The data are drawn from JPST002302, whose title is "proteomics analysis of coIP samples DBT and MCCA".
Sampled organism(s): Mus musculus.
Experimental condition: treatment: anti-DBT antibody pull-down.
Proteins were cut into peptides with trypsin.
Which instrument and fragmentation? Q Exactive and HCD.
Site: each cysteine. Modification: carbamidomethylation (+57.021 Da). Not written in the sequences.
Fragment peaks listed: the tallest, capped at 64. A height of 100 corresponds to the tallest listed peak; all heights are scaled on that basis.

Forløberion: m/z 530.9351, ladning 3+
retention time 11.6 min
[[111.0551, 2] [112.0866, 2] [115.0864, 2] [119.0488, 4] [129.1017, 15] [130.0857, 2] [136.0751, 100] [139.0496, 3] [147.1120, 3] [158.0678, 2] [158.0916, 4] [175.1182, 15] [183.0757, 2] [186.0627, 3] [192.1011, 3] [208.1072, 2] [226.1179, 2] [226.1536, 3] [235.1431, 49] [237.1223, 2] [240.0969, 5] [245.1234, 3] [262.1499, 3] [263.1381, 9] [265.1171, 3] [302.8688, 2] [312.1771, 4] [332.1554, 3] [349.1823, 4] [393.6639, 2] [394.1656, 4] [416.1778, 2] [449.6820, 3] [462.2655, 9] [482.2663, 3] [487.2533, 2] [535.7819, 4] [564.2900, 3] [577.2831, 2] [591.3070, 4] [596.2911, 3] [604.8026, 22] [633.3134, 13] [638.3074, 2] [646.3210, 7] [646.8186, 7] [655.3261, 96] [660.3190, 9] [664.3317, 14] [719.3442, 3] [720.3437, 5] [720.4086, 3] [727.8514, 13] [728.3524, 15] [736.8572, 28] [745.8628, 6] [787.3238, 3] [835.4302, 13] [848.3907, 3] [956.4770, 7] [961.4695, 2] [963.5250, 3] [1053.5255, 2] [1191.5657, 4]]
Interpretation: [Delta:H(2)C(2)]-IGGEVGRGQDASYAGK
Confidence: outside chance, 30%
Close rivals: none close
Observed mass: 1589.783 Da
Annotation:
immonium R-NH3: 112.09
y1-H2O: 129.10
y1-NH3: 130.09
immonium Y: 136.08
y1: 147.11
a3: 226.15
y5²⁺: 263.14
b5: 482.27
b12²⁺: 577.28
y12-NH3²⁺: 596.29
y12²⁺: 604.80
y13-H2O²⁺: 660.32
y12-NH3: 1191.57